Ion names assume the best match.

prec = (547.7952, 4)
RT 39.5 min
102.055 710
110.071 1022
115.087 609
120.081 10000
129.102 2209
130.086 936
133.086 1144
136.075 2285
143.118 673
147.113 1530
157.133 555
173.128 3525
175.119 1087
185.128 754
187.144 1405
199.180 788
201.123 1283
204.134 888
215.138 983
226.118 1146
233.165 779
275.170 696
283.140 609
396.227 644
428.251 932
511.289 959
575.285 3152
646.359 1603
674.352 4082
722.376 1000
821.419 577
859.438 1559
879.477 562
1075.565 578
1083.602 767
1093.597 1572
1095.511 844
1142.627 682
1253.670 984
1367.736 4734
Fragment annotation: {"147.113": "y1 +K", "204.134": "y2 +G", "275.170": "y3 +A", "722.376": "y7", "859.438": "y8 +H", "1142.627": "y11 +GLL", "1367.736": "y13 +PQ", "428.251": "b4", "575.285": "b5 +M[+15.9949]", "674.352": "b6 +V", "821.419": "b7 +F", "129.102": "y1-H2O", "130.086": "y1-NH3", "1253.670": "y12-NH3", "511.289": "b5-CH4SO", "646.359": "a6", "226.118": "internal-PQ", "283.140": "internal-PQG", "102.055": "immonium E", "110.071": "immonium H", "120.081": "immonium F"}
Candidate: KGELM[+15.9949]VFPQGLLHFQATAGK
How sure: firm, 99%
Modified residues: oxidation on M5; Calculated monoisotopic mass: 2187.1510 Da; Explained intensity: 66%; Bonds covered: 10 of 19; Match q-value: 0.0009; Order not shown by the fragments: K1-L4, P8-Q9, G10-L12, F14-T17

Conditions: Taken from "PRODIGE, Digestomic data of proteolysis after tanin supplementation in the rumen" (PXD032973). Sampled organism(s): Medicago x varia. The study examines how tannin supplementation affects the fate of dietary alfalfa protein along the ruminant digestive tract, using a dynamic in vitro digester under controlled conditions. Peptides and proteins released during digestion were identified by high-resolution LC-MS/MS with label-free quantitation. Digest: trypsin.